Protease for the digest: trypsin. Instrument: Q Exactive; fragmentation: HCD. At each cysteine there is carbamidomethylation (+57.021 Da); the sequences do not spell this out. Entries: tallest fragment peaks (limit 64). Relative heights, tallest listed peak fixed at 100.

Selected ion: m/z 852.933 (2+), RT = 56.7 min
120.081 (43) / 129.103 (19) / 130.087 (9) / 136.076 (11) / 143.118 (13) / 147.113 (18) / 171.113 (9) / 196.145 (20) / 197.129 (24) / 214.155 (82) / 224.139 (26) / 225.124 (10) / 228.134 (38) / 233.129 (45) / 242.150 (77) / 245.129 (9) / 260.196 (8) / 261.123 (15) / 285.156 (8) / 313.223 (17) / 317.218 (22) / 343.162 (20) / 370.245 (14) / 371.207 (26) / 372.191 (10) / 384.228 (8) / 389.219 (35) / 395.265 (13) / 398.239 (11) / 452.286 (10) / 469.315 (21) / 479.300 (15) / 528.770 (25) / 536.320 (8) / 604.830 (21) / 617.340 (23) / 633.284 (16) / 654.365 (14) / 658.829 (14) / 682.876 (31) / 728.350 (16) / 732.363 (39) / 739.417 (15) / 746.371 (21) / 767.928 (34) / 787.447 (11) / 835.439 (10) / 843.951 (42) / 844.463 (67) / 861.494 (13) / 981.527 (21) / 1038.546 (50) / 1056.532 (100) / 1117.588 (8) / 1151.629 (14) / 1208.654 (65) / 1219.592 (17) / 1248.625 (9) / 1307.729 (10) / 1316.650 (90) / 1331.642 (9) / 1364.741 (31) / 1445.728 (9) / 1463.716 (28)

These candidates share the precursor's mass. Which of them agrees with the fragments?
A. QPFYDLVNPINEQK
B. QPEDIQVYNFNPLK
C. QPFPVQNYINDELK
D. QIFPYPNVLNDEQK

D; QIFPYPNVLNDEQK. Ion matches (b and y): 1 for A, 2 for B, 3 for C and 12 for D.

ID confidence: 0.99
Labelled peaks:
120.081: immonium F
129.103: y1-H2O
130.087: y1-NH3
136.076: immonium Y
147.113: y1
214.155: a2
224.139: b2-H2O
225.124: b2-NH3
228.134: LN internal
233.129: PY-CO internal
242.150: b2
245.129: FP internal
261.123: PY internal
343.162: LND internal
371.207: b3-H2O
372.191: b3-NH3
389.219: b3
528.770: y9 2+
633.284: y5
658.829: y11 2+
732.363: y12 2+
746.371: y6
1056.532: y9
1219.592: y10
1316.650: y11
1463.716: y12